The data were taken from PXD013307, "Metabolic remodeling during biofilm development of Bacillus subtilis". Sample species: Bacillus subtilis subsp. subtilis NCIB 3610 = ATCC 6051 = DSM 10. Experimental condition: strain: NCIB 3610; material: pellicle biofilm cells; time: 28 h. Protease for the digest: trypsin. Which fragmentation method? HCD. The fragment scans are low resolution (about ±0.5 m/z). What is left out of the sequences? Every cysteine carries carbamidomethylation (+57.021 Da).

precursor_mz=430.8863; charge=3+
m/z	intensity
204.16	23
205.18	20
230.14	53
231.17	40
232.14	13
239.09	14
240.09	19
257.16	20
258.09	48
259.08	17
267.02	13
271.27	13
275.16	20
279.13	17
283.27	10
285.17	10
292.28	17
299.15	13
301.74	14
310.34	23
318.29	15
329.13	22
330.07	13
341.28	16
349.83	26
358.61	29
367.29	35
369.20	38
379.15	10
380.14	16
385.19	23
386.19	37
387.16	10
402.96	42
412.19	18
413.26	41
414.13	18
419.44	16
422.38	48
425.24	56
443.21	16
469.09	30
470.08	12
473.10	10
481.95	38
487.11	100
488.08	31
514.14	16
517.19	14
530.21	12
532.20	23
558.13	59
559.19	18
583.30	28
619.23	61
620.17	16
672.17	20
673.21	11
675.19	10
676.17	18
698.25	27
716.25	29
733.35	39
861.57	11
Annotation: no ion series assigned
Call: unknown
Precursor neutral mass: 1289.637 Da